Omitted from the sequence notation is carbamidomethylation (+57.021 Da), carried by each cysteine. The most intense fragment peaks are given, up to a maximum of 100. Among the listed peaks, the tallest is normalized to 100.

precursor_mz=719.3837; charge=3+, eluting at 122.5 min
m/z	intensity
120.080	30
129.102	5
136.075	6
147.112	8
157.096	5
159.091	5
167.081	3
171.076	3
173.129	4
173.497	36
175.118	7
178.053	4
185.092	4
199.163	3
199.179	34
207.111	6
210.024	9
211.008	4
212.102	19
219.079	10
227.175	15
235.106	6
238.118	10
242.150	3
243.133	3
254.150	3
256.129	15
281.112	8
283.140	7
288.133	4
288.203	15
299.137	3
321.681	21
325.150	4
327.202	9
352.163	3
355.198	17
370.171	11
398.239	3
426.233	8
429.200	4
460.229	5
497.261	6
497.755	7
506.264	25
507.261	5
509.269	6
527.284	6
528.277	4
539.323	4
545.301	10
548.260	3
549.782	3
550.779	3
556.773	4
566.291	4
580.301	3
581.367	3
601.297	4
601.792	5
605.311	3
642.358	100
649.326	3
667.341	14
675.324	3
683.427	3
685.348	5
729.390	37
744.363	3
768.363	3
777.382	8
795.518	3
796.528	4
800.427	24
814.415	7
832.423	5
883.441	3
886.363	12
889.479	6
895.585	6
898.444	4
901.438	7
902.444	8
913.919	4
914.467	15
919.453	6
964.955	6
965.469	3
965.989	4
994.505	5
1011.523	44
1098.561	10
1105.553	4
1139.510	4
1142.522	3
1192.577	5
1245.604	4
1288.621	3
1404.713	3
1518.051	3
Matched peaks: 175.118 y1 | 288.203 y2 | 545.301 y5 | 642.358 y6 | 321.681 y6^2 | 729.390 y7 | 800.427 y8 | 914.467 y9 | 1011.523 y10 | 506.264 y10^2 | 1098.561 y11 | 549.782 y11^2 | 1245.604 y12 | 227.175 b2 | 581.367 b6 | 527.284 y5-H2O | 528.277 y5-NH3 | 994.505 y10-NH3 | 497.261 y10-H2O^2 | 497.755 y10-NH3^2 | 744.363 y15-NH3^2 | 199.179 a2 | 157.096 internal PS-CO | 167.081 internal PS-H2O | 185.092 internal PS | 207.111 internal FS-CO | 212.102 internal PN | 235.106 internal FS | 238.118 internal PSA-H2O | 242.150 internal AVA | 243.133 internal EI | 256.129 internal PSA | 283.140 internal PNA | 299.137 internal SPN | 355.198 internal PSAV | 370.171 internal SPNA | 426.233 internal PSAVA | 120.080 imm(F)
Best match: LIPSAVATGTFSPNASPGAEIR (99%)
Modified residues: none
Molecular formula: C95H154N26O31
Theoretical neutral mass: 2155.1273 Da
Explained intensity: 62%
Backbone bonds with an ion: 12 of 21
Protein: Serine/threonine-protein kinase N1 (Pkn1, P70268)
Protein positions: 525-546
Neutral mass: 2155.129 Da
Order taken from the database: P3-V6, A7-T10, G18-E20

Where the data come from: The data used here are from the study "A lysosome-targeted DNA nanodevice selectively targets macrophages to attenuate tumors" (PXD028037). The sample is from Mus musculus. The peptides come from proteins digested with trypsin. Fragment spectra were generated by HCD and measured on Orbitrap Fusion Lumos.